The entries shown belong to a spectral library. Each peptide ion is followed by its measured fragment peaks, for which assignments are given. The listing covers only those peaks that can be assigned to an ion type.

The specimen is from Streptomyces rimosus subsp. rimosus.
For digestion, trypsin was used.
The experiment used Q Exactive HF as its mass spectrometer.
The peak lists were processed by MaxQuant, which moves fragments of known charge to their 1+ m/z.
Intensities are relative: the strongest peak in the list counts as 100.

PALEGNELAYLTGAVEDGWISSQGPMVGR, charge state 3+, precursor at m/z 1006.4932
[215.114] 2 "y2-NH3"
[228.134] 2 "internal-GAV"
[229.120] 2 "internal-VE"
[230.114] 3 "internal-TGA"
[232.141] 35 "y2"
[244.111] 3 "internal-GW"
[282.182] 3 "b3"
[329.183] 2 "internal-TGAV"
[331.209] 6 "y3"
[344.145] 3 "internal-VED"
[359.138] 4 "internal-DGW"
[401.168] 2 "internal-VEDG"
[411.225] 7 "b4"
[488.179] 2 "internal-EDGW"
[559.306] 18 "y5"
[565.263] 3 "b6-NH3"
[582.288] 4 "b6"
[599.299] 3 "y6-NH3"
[616.325] 44 "y6"
[683.337] 2 "a7"
[693.321] 2 "b7-H2O"
[694.304] 5 "b7-NH3"
[711.332] 12 "b7"
[727.361] 4 "y7-NH3"
[744.382] 15 "y7"
[796.420] 2 "a8"
[807.391] 7 "b8-NH3"
[814.388] 2 "y8-NH3"
[824.415] 12 "b8"
[831.415] 32 "y8"
[867.457] 3 "a9"
[877.440] 3 "b9-H2O"
[878.428] 9 "b9-NH3"
[895.453] 32 "b9"
[918.448] 100 "y9"
[1014.510] 3 "y10-NH3"
[1031.531] 56 "y10"
[1041.497] 9 "b10-NH3"
[1058.517] 41 "b10"
[1154.579] 3 "b11-NH3"
[1171.602] 22 "b11"
[1217.611] 13 "y11"
[1254.638] 12 "b12-H2O"
[1272.648] 11 "b12"
[1274.634] 26 "y12"
[1311.659] 28 "b13-H2O"
[1329.667] 2 "b13"
[1382.699] 5 "b14-H2O"
[1389.661] 24 "y13"
[1400.706] 18 "b14"
[1499.774] 4 "b15"
[1518.702] 29 "y14"
[1610.800] 2 "b16-H2O"
[1617.767] 9 "y15"
[1745.836] 7 "y17"
[1800.870] 7 "b18"
[1846.882] 3 "y18"
Confidence in the match: 0.99

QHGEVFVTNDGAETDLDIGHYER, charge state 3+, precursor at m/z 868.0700
[248.115] 14 "b2-H2O"
[249.100] 47 "b2-NH3"
[266.125] 18 "b2"
[435.165] 36 "b4-NH3"
[467.227] 18 "y3"
[533.242] 15 "b5-H2O"
[534.228] 42 "b5-NH3"
[661.307] 100 "y5"
[680.321] 17 "b6-H2O"
[698.328] 16 "b6"
[774.396] 81 "y6"
[779.384] 16 "b7-H2O"
[797.401] 23 "b7"
[889.417] 79 "y7"
[1002.502] 60 "y8"
[1100.494] 44 "y9-NH3"
[1117.529] 71 "y9"
[1218.576] 56 "y10"
[1329.615] 15 "y11-H2O"
[1347.617] 34 "y11"
[1475.677] 18 "y13"
Confidence in the match: 0.90